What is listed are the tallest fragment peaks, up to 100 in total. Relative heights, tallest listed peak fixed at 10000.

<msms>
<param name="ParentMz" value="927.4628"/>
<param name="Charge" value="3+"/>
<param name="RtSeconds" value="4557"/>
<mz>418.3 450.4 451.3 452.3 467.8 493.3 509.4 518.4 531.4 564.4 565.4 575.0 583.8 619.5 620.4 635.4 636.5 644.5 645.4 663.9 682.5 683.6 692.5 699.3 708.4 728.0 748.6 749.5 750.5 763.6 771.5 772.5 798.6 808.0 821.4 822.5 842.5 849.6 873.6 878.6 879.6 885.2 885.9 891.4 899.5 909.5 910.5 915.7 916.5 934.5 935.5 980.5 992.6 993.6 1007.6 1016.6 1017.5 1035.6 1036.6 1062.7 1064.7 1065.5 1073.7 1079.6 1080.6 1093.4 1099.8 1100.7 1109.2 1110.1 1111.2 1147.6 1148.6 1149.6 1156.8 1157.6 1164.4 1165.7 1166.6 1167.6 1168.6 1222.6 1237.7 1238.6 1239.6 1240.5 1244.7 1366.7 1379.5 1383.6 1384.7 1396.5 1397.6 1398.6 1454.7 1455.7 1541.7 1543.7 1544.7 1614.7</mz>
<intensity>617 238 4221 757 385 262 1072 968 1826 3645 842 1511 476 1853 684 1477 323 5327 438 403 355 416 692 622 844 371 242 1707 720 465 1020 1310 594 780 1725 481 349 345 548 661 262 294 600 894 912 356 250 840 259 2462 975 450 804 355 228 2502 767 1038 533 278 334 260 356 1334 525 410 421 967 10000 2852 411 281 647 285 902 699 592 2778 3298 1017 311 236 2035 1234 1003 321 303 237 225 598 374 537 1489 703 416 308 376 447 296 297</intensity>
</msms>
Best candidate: (+304.21)-GMSQLITMAC(+57.02)GSC(+57.02)SNENALK(+304.21) 99%
Modifications: a TMTpro tag on the N-terminus, carbamidomethylation on C10, carbamidomethylation on C13 and a TMTpro tag on K20; Chemical formula: C101[13C]14H196N28[15N]4O38S4; Mass error: +1.6 ppm; Bonds covered: 17 of 19; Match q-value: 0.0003; Protein match: 4-aminobutyrate aminotransferase, mitochondrial (ABAT, P80404); Order taken from the database: G1-M2, S3-Q4
What each peak is: 451.3 -> y1 | 564.4 -> y2 | 635.4 -> y3 | 749.5 -> y4 | 878.6 -> y5 | 992.6 -> y6 | 1079.6 -> y7 | 1239.6 -> y8 | 1383.6 -> y10 | 692.5 -> y10++ | 1543.7 -> y11 | 772.5 -> y11++ | 1614.7 -> y12 | 808.0 -> y12++ | 873.6 -> y13++ | 980.5 -> y15++ | 493.3 -> b2 | 708.4 -> b4 | 821.4 -> b5 | 934.5 -> b6 | 1035.6 -> b7 | 518.4 -> b7++ | 1166.6 -> b8 | 1237.7 -> b9 | 619.5 -> b9++ | 1397.6 -> b10 | 699.3 -> b10++ | 1454.7 -> b11 | 1541.7 -> b12 | 771.5 -> b12++ | 1016.6 -> b16++ | 1109.2 -> b18++ | 1165.7 -> b19++ | 1366.7 -> y10-NH3 | 1148.6 -> b8-H2O | 1156.8 -> b19-H2O++ | 452.3 -> y1 isotope | 565.4 -> y2 isotope | 636.5 -> y3 isotope | 750.5 -> y4 isotope | 822.5 -> b5 isotope | 879.6 -> y5 isotope | 935.5 -> b6 isotope | 993.6 -> y6 isotope | 1036.6 -> b7 isotope | 1080.6 -> y7 isotope | 1167.6 -> b8 isotope | 1238.6 -> b9 isotope | 1240.5 -> y8 isotope | 1384.7 -> y10 isotope | 1398.6 -> b10 isotope | 1455.7 -> b11 isotope | 1544.7 -> y11 isotope

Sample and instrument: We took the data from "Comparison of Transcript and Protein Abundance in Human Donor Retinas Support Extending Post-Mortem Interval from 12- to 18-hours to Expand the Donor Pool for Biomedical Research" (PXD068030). This one is from Homo sapiens. The sample: material: retina (macular punch inferior to fovea); mixed in multiplex: post-mortem interval 12 h and 18 h, 7 donors; fraction: high pH fraction 32% acetonitrile. Peptides were generated by digestion with trypsin. Fragmentation was carried out by CID, with Orbitrap Eclipse as the instrument. Fragment masses are of low resolution, good to about 0.5 m/z.